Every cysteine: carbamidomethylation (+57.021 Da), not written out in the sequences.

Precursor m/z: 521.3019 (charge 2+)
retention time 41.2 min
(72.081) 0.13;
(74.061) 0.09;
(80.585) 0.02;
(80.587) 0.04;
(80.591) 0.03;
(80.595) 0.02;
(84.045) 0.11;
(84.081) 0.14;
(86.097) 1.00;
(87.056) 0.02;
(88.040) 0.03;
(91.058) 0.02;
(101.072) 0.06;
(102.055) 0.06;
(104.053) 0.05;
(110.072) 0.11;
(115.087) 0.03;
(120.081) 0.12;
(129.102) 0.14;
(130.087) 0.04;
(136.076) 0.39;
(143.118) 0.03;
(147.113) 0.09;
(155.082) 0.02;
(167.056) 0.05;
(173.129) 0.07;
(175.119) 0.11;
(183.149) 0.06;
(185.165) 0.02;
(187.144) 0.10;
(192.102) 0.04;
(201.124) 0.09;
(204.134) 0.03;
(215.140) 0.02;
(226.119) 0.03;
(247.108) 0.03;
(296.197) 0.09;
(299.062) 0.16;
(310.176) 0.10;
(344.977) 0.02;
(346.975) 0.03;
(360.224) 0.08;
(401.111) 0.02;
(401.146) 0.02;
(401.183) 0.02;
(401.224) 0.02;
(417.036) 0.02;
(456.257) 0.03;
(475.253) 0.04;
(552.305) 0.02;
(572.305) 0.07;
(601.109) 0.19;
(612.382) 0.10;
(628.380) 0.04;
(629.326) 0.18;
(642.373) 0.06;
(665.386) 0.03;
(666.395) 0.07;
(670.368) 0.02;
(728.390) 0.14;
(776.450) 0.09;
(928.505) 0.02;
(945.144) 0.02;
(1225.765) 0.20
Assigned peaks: immonium L/I at 86.097, y7 at 629.326, y8 at 728.390, immonium K-NH3 at 84.081, y1-H2O at 129.102, immonium V at 72.081, y1 at 147.113, b3-H2O at 296.197, b2 at 201.124, y4 at 360.224, a2 at 173.129, y6 at 572.305, y1-NH3 at 130.087, y5 at 475.253, y2 at 204.134, y10 at 928.505
Hits:
1. ISIVGPN[+0.9840]GVGK: 0.99
Modifications: deamidation on N7
Formula: C46H80N12O15
Precursor error: +2.5 ppm
Explained intensity: 44%
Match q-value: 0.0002
Protein match: ATP-binding cassette sub-family F member 1 (C4QJ35)
Protein positions: 799-809
Residues the ladder does not order: G8-V9

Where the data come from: The sample was prepared from Schistosoma mansoni. Sample conditions: material: esophageal fragment; time: adult, 45 days after mouse infection. For digestion, trypsin was used.